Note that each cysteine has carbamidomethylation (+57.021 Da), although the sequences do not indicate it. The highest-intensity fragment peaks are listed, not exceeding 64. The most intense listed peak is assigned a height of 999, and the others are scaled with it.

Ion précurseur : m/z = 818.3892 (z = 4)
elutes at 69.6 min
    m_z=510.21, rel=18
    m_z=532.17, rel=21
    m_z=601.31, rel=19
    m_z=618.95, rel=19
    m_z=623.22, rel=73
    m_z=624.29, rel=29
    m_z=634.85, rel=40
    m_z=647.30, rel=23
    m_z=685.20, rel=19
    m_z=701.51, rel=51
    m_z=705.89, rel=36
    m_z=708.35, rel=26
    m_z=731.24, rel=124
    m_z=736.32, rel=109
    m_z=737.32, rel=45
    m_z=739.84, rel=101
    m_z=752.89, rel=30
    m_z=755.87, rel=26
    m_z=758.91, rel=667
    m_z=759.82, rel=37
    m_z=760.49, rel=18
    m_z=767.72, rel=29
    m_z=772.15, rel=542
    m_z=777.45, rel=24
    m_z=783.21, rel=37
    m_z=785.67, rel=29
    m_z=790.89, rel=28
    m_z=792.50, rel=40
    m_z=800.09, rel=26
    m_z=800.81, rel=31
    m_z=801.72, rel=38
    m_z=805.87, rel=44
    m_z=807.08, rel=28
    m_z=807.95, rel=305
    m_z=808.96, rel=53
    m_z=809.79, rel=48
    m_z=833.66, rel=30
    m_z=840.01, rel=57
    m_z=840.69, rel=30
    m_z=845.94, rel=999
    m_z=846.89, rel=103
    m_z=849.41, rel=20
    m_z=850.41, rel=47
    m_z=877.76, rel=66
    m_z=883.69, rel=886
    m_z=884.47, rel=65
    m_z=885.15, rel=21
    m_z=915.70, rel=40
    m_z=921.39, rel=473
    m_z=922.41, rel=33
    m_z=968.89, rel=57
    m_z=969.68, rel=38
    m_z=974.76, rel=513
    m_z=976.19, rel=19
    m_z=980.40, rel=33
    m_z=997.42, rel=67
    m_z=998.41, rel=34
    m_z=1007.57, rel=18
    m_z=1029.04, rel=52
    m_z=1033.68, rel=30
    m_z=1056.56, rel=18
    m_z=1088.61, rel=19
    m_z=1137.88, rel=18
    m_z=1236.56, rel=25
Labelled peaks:
  739.84 y22(3+)
  758.91 y23(3+) +G
  807.95 y24(3+) +F
  845.94 y25(3+) +N
  883.69 y26(3+) +L
  921.39 y27(3+) +L
  974.76 y28(3+) +C
  623.22 b5
  736.32 b6 +L
  997.42 b8 +NF
  980.40 b8-NH3
  737.32 b6 M+1
  998.41 b8 M+1
ID: DAYCLLNFGDSITTDHISPAGSIHPDSPAAK, 99%
PTMs: only the fixed ones | Theoretical neutral mass: 3269.5299 Da | Explained intensity: 65% | Backbone bonds with an ion: 7 of 30 | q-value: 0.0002 | Observed mass: 3269.528 Da | Order not fixed by the main ion series: D1-Y3, D10-K31

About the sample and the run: Enzyme: trypsin. Fragmentation method: CID. Expect fragment mass errors of up to 0.5 m/z.